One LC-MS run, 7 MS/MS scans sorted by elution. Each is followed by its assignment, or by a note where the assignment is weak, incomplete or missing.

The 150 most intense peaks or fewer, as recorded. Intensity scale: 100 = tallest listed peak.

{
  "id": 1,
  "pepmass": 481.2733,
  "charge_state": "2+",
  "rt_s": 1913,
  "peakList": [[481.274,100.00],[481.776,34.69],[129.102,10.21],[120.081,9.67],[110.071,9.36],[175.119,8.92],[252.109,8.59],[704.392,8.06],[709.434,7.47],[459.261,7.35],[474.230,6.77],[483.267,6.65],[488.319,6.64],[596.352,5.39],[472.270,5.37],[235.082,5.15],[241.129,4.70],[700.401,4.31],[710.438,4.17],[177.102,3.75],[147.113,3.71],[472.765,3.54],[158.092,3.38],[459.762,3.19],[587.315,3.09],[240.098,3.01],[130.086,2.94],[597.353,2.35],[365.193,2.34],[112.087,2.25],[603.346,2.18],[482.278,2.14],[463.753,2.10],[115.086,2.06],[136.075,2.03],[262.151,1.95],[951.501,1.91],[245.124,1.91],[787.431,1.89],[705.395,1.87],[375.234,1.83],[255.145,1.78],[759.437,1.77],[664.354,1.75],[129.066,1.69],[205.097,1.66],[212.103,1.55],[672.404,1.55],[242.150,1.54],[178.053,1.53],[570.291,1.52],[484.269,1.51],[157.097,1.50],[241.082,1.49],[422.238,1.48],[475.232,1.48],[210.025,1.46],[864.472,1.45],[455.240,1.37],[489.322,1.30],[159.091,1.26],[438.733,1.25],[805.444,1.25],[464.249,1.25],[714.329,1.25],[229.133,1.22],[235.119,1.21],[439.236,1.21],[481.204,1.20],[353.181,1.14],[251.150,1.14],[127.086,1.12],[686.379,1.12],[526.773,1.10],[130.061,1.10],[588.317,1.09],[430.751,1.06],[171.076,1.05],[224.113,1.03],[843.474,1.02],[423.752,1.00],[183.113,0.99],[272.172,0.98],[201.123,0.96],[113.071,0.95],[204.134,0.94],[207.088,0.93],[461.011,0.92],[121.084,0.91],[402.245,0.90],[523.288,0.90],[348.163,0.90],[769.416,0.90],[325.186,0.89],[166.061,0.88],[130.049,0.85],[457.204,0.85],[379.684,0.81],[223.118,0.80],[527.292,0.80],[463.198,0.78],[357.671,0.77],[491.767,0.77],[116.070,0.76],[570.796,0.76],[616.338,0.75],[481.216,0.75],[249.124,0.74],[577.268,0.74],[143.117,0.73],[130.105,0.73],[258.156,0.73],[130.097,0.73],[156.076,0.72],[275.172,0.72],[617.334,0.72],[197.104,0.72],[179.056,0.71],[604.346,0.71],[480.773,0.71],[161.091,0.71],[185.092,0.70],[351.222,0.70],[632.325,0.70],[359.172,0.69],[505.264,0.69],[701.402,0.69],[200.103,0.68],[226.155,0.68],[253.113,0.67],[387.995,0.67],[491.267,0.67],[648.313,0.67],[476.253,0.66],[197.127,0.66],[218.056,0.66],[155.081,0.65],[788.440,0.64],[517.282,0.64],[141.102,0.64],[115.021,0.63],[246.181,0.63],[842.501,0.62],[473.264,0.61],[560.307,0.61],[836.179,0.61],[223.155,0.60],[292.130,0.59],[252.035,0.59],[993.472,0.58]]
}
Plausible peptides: {"TRTDLLSR": "99%"}
Annotated peaks:
175.119 → y1
262.151 → y2
375.234 → y3
488.319 → y4
603.346 → y5
704.392 → y6
430.751 → y7++
258.156 → b2
474.230 → b4
587.315 → b5
700.401 → b6
787.431 → b7
158.092 → y1-NH3
245.124 → y2-NH3
686.379 → y6-H2O
843.474 → y7-NH3
422.238 → y7-NH3++
241.129 → b2-NH3
457.204 → b4-NH3
570.291 → b5-NH3
769.416 → b7-H2O
672.404 → a6
759.437 → a7
472.270 → parent-H2O++
472.765 → parent-NH3++
481.274 → parent++
112.087 → Imm-R-NH3
473.264 → parent-NH3++ isotope
475.232 → b4 isotope
481.776 → parent++ isotope
482.278 → parent++ 2nd isotope
489.322 → y4 isotope
588.317 → b5 isotope
604.346 → y5 isotope
701.402 → b6 isotope
705.395 → y6 isotope
788.440 → b7 isotope
Likely interfering peptide: VGFSTSSLHSHGVK (3+, m/z 481.58): y1 147.113, b2 157.097, y2 246.181, y5 527.292, y6 664.354, y8 864.472, y9 951.501

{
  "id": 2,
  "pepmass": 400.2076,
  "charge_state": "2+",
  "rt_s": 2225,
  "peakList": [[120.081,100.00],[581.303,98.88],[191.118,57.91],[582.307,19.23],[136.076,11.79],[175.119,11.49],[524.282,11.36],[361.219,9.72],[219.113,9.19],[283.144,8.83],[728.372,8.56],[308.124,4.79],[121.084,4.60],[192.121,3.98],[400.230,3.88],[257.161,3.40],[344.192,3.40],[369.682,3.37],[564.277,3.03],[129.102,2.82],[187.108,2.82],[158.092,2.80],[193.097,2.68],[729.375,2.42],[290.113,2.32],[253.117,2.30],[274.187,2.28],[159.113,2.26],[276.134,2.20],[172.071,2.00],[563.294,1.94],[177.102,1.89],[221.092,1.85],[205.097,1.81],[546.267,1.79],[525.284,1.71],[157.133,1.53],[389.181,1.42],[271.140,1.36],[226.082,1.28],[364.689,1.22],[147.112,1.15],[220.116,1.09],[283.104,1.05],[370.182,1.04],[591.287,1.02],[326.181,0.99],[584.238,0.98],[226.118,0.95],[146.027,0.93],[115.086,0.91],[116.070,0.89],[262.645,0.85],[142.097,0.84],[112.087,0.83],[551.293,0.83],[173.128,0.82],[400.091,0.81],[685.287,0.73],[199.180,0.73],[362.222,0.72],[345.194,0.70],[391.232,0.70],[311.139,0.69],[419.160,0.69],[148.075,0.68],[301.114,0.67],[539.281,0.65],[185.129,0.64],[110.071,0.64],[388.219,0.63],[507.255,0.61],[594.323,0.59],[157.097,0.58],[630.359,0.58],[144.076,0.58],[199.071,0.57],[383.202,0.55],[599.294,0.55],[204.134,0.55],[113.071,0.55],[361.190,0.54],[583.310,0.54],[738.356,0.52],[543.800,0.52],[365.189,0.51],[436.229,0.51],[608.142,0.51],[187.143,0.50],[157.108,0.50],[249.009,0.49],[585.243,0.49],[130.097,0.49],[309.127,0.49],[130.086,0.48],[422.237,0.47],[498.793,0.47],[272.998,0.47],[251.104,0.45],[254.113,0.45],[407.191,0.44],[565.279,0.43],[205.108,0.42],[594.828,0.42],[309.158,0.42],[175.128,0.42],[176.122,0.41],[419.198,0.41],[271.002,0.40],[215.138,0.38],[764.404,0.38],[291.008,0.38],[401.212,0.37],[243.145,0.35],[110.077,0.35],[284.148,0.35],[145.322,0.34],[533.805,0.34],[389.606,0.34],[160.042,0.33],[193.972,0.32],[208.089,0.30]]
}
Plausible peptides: {"AFGYSVR": "99%"}
Annotated peaks:
175.119 → y1
274.187 → y2
361.219 → y3
524.282 → y4
262.645 → y4++
581.303 → y5
728.372 → y6
364.689 → y6++
219.113 → b2
276.134 → b3
157.108 → y1-H2O
158.092 → y1-NH3
257.161 → y2-NH3
344.192 → y3-NH3
507.255 → y4-NH3
563.294 → y5-H2O
564.277 → y5-NH3
191.118 → a2
159.113 → internal SV-CO
177.102 → internal FG-CO
187.108 → internal SV
193.097 → internal GY-CO
205.097 → internal FG
221.092 → internal GY
251.104 → internal YS
290.113 → internal GYS-H2O
308.124 → internal GYS
407.191 → internal GYSV
112.087 → Imm-R-NH3
120.081 → Imm-F
136.076 → Imm-Y
121.084 → Imm-F isotope
176.122 → y1 isotope
192.121 → a2 isotope
220.116 → b2 isotope
309.127 → internal GYS isotope
345.194 → y3-NH3 isotope
362.222 → y3 isotope
365.189 → y6++ isotope
525.284 → y4 isotope
565.279 → y5-NH3 isotope
582.307 → y5 isotope
583.310 → y5 2nd isotope
729.375 → y6 isotope

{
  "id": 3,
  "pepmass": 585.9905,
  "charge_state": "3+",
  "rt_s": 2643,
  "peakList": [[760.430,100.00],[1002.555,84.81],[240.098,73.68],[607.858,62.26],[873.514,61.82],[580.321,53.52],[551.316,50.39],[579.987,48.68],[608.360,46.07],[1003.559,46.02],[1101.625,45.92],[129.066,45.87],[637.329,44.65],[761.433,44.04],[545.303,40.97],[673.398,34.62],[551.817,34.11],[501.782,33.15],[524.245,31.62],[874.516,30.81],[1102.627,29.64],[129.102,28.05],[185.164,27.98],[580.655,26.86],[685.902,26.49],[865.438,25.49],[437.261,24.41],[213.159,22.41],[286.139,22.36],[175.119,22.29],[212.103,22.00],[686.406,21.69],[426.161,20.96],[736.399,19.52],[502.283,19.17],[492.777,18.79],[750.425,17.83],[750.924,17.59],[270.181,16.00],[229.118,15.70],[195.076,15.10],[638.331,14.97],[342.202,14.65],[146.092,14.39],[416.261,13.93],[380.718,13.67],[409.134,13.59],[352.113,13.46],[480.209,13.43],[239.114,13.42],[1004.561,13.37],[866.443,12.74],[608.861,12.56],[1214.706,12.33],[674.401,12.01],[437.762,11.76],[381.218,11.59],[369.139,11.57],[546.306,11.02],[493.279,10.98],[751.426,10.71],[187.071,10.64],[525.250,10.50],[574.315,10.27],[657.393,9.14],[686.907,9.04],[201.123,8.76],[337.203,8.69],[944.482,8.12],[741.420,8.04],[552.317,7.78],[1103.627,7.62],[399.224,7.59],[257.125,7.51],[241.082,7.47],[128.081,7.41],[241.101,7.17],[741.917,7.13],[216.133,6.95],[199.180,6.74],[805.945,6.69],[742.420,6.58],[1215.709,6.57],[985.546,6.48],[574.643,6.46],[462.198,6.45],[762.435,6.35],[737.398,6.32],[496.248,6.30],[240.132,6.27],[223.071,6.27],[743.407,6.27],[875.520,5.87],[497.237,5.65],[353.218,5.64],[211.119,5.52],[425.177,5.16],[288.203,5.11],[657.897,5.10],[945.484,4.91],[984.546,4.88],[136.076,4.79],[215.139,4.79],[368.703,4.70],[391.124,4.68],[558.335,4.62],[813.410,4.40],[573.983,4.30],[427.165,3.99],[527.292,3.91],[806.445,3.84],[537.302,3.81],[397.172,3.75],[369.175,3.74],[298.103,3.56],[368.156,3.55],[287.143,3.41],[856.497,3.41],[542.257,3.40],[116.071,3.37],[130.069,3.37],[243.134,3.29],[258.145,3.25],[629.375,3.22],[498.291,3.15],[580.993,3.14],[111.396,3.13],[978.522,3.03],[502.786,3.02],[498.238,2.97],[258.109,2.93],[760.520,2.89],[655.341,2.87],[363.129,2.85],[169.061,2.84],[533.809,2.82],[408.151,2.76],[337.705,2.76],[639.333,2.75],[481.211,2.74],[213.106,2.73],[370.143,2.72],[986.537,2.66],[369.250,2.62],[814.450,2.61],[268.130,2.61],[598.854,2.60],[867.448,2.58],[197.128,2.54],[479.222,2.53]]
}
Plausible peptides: {"QQEGVIVELSKEQIR": "80%", "QQEGVIVEISKEQIR": "20%"}
I/L variants: identical fragment masses.
Annotated peaks for the first candidate:
175.119 → y1
288.203 → y2
416.261 → y3
545.303 → y4
673.398 → y5
337.203 → y5++
760.430 → y6
380.718 → y6++
873.514 → y7
437.261 → y7++
1002.555 → y8
501.782 → y8++
1101.625 → y9
551.316 → y9++
1214.706 → y10
607.858 → y10++
657.393 → y11++
685.902 → y12++
750.425 → y13++
814.450 → y14++
257.125 → b2
542.257 → b5
655.341 → b6
527.292 → y4-H2O
743.407 → y6-NH3
984.546 → y8-H2O
492.777 → y8-H2O++
598.854 → y10-H2O++
741.420 → y13-H2O++
805.945 → y14-NH3++
239.114 → b2-H2O
240.098 → b2-NH3
368.156 → b3-H2O
369.139 → b3-NH3
425.177 → b4-H2O
426.161 → b4-NH3
524.245 → b5-H2O
637.329 → b6-H2O
736.399 → b7-H2O
865.438 → b8-H2O
978.522 → b9-H2O
579.987 → parent-H2O+++
169.061 → internal EG-H2O
185.164 → internal VI-CO
187.071 → internal EG
201.123 → internal LS
213.159 → internal VI
215.139 → internal EL-CO
216.133 → internal SK
229.118 → internal VE
243.134 → internal EL
258.109 → internal QE
258.145 → internal KE
268.130 → internal EGV-H2O
270.181 → internal GVI
286.139 → internal EGV
342.202 → internal IVE
369.250 → internal GVIV
399.224 → internal EGVI
241.101 → b2-NH3 isotope
287.143 → internal EGV isotope
337.705 → y5++ isotope
370.143 → b3-NH3 isotope
381.218 → y6++ isotope
427.165 → b4-NH3 isotope
437.762 → y7++ isotope
493.279 → y8-H2O++ isotope
502.283 → y8++ isotope
502.786 → y8++ 2nd isotope
525.250 → b5-H2O isotope
546.306 → y4 isotope
551.817 → y9++ isotope
552.317 → y9++ 2nd isotope
580.321 → parent-H2O+++ isotope
580.655 → parent-H2O+++ 2nd isotope
580.993 → parent-H2O+++ 3rd isotope
608.360 → y10++ isotope
608.861 → y10++ 2nd isotope
638.331 → b6-H2O isotope
639.333 → b6-H2O 2nd isotope
657.897 → y11++ isotope
674.401 → y5 isotope
686.406 → y12++ isotope
686.907 → y12++ 2nd isotope
737.398 → b7-H2O isotope
741.917 → y13-H2O++ isotope
742.420 → y13-H2O++ 2nd isotope
750.924 → y13++ isotope
751.426 → y13++ 2nd isotope
761.433 → y6 isotope
762.435 → y6 2nd isotope
806.445 → y14-NH3++ isotope
866.443 → b8-H2O isotope
867.448 → b8-H2O 2nd isotope
874.516 → y7 isotope
875.520 → y7 2nd isotope
1003.559 → y8 isotope
1004.561 → y8 2nd isotope
1102.627 → y9 isotope
1103.627 → y9 2nd isotope
1215.709 → y10 isotope

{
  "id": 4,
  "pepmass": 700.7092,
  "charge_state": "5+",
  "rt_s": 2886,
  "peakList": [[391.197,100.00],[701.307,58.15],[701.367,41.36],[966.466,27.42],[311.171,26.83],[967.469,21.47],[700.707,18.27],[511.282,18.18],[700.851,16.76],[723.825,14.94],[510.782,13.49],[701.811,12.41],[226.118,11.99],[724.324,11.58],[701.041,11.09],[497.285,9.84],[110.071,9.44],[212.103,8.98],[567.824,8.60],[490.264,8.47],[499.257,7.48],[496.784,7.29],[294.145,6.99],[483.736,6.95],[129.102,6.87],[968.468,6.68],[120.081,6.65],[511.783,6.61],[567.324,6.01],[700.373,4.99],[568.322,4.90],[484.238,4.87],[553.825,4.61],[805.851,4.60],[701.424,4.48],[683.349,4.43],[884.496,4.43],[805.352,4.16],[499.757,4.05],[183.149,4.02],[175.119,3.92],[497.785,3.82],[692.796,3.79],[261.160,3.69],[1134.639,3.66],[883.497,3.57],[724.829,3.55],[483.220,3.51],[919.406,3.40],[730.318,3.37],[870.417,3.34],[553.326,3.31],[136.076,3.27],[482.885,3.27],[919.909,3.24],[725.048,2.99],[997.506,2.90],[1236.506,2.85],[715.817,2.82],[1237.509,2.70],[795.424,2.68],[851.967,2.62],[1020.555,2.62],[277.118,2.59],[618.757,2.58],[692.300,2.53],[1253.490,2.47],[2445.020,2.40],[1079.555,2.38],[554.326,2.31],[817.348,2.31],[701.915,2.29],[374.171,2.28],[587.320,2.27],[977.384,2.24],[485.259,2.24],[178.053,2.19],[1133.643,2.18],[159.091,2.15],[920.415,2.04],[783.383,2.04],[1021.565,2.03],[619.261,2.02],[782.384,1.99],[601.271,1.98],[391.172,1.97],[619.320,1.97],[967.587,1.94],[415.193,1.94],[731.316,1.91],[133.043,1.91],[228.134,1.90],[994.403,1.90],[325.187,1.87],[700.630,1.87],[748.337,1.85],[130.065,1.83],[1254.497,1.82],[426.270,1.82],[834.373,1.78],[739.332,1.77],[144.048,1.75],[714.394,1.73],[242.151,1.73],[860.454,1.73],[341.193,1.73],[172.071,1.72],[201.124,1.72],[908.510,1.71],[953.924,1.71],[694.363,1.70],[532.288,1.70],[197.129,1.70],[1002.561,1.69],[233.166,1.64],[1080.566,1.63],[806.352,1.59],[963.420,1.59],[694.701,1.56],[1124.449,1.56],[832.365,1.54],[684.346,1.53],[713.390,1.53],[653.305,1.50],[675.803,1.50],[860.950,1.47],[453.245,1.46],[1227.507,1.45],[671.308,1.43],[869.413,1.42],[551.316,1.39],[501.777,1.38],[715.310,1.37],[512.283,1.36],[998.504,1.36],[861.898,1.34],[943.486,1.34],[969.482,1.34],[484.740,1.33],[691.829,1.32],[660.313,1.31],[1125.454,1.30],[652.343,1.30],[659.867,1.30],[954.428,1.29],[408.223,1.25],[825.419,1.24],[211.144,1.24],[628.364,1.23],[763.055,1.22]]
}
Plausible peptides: {"REEWESC(+57.02)FEKLDLDSEPINQC(+57.02)YNSEHGK": "99%"}
Annotated peaks:
341.193 → y3
671.308 → y6
834.373 → y7
994.403 → y8
1236.506 → y10
618.757 → y10++
723.825 → y12++
482.885 → y12+++
415.193 → b3
601.271 → b4
730.318 → b5
817.348 → b6
977.384 → b7
1124.449 → b8
1253.490 → b9
805.352 → b12++
861.898 → b13++
919.406 → b14++
129.102 → y1-H2O
653.305 → y6-H2O
715.310 → y12-NH3++
953.924 → b15-H2O++
700.707 → parent^5
110.071 → Imm-H
120.081 → Imm-F
133.043 → Imm-C(cam)
136.076 → Imm-Y
159.091 → Imm-W
483.220 → y12+++ isotope
619.261 → y10++ isotope
724.324 → y12++ isotope
724.829 → y12++ 2nd isotope
731.316 → b5 isotope
805.851 → b12++ isotope
806.352 → b12++ 2nd isotope
919.909 → b14++ isotope
920.415 → b14++ 2nd isotope
954.428 → b15-H2O++ isotope
1125.454 → b8 isotope
1237.509 → y10 isotope
1254.497 → b9 isotope

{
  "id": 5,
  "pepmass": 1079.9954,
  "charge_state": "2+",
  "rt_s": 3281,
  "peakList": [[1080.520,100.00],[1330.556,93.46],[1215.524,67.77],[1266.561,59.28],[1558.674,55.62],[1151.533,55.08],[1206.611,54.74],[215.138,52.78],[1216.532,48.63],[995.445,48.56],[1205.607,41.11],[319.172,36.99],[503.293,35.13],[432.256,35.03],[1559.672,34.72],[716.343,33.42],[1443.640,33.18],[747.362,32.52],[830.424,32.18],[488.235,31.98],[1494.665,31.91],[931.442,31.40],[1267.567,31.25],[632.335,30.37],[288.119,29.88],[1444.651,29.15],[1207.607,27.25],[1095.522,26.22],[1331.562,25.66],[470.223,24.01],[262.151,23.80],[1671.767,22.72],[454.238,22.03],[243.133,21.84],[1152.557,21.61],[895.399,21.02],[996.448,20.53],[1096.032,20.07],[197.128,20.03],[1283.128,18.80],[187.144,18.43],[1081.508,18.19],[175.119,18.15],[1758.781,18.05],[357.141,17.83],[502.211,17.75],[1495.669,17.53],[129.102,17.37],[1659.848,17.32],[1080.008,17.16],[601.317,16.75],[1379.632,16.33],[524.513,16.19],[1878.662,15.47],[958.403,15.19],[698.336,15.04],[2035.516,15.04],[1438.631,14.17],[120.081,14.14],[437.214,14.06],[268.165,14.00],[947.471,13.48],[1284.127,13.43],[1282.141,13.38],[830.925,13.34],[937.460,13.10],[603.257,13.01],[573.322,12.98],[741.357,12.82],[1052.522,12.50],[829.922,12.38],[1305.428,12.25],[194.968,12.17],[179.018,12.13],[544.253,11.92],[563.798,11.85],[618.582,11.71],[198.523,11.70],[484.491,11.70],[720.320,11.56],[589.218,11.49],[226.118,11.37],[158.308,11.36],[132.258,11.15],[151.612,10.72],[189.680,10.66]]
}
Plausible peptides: {"ITADSLDLDGYTM(+15.99)DEALGSR": "99%"}
Annotated peaks:
175.119 → y1
262.151 → y2
319.172 → y3
432.256 → y4
503.293 → y5
632.335 → y6
747.362 → y7
995.445 → y9
1215.524 → y11
1330.556 → y12
1443.640 → y13
1558.674 → y14
1758.781 → y16
215.138 → b2
488.235 → b5
601.317 → b6
716.343 → b7
931.442 → y9-CH4SO
1151.533 → y11-CH4SO
1266.561 → y12-CH4SO
1494.665 → y14-CH4SO
197.128 → b2-H2O
268.165 → b3-H2O
470.223 → b5-H2O
698.336 → b7-H2O
187.144 → a2
573.322 → a6
288.119 → internal TAD
996.448 → y9 isotope
1216.532 → y11 isotope
1267.567 → y12-CH4SO isotope
1331.562 → y12 isotope
1444.651 → y13 isotope
1495.669 → y14-CH4SO isotope
1559.672 → y14 isotope

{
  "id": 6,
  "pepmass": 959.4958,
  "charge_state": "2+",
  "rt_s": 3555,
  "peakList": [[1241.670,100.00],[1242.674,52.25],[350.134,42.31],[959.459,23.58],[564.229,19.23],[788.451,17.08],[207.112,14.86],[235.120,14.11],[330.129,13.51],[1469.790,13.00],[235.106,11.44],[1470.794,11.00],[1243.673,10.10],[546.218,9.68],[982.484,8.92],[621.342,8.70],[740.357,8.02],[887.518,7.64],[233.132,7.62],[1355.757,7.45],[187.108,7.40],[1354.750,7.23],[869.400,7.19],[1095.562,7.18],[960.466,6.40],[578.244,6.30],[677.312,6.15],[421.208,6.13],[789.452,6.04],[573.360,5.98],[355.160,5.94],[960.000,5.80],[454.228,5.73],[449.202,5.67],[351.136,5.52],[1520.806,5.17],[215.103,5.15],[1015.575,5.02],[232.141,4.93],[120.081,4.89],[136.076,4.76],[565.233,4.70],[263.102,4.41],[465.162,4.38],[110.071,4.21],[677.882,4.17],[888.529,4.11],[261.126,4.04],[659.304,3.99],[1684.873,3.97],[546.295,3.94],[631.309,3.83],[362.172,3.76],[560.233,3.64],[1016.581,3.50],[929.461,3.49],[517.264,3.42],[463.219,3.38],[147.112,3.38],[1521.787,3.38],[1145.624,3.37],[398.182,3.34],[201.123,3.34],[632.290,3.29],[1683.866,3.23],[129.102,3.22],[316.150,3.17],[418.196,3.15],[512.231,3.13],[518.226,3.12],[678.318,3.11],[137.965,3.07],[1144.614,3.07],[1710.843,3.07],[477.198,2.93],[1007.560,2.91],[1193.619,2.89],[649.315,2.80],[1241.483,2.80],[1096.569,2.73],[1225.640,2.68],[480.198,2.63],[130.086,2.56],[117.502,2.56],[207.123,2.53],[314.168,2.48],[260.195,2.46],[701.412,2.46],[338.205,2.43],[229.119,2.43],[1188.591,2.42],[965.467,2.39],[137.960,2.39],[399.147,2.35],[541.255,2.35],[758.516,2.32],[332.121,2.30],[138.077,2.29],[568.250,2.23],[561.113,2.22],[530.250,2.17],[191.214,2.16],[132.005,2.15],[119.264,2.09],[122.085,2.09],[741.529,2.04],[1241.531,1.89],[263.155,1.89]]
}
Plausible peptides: {"SFDVDLPEQVSQAELIK": "99%"}
Annotated peaks:
147.112 → y1
260.195 → y2
573.360 → y5
701.412 → y6
788.451 → y7
887.518 → y8
1015.575 → y9
1144.614 → y10
1241.670 → y11
621.342 → y11++
1354.750 → y12
677.882 → y12++
1469.790 → y13
1683.866 → y15
235.106 → b2
350.134 → b3
449.202 → b4
564.229 → b5
677.312 → b6
129.102 → y1-H2O
130.086 → y1-NH3
332.121 → b3-H2O
546.218 → b5-H2O
659.304 → b6-H2O
207.112 → a2
421.208 → a4
649.315 → a6
187.108 → internal VS
201.123 → internal DL-CO
215.103 → internal DV
229.119 → internal DL
263.102 → internal FD
314.168 → internal AEL
330.129 → internal DVD
355.160 → internal PEQ
362.172 → internal FDV
454.228 → internal PEQV
477.198 → internal FDVD
120.081 → Imm-F
351.136 → b3 isotope
565.233 → b5 isotope
678.318 → b6 isotope
789.452 → y7 isotope
888.529 → y8 isotope
1016.581 → y9 isotope
1145.624 → y10 isotope
1242.674 → y11 isotope
1243.673 → y11 2nd isotope
1355.757 → y12 isotope
1470.794 → y13 isotope
1684.873 → y15 isotope

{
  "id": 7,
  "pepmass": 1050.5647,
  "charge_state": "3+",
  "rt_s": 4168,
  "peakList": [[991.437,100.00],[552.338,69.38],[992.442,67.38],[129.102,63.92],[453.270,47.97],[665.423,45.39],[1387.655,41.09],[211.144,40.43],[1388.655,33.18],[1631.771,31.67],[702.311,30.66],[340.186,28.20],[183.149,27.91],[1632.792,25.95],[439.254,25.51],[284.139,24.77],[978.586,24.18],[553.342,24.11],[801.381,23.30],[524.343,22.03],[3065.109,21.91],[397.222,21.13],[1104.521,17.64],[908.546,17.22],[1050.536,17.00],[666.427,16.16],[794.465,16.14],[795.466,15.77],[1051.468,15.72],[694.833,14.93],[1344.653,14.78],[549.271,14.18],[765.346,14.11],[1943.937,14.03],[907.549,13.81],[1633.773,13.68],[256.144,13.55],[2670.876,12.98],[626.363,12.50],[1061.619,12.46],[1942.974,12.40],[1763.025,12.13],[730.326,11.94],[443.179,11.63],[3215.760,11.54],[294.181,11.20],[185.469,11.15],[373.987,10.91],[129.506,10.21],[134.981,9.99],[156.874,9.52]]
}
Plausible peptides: {"IPIEVLLEATKPTLPFPWLPETDMKVDG": "90%"}
Annotated peaks:
549.271 → y5
765.346 → y7
991.437 → y9
1104.521 → y10
1387.655 → y12
1631.771 → y14
1942.974 → y17
211.144 → b2
453.270 → b4
552.338 → b5
665.423 → b6
907.549 → b8
978.586 → b9
1763.025 → b16
1061.619 → b10-H2O
183.149 → a2
524.343 → a5
256.144 → internal PW-CO
284.139 → internal PW
340.186 → internal PIE
397.222 → internal PWL
439.254 → internal PIEV
443.179 → internal PETD
702.311 → internal PETDMK
553.342 → b5 isotope
666.427 → b6 isotope
992.442 → y9 isotope
1388.655 → y12 isotope

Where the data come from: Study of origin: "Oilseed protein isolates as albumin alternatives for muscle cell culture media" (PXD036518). Sample details: organism: Glycine max; material: soybean protein isolate; extract: alkaline extraction, acid precipitation, soluble at pH 7.2, ultrafiltration 3 kDa. Proteins were cut into peptides with trypsin. Setup: Orbitrap Exploris 480, HCD.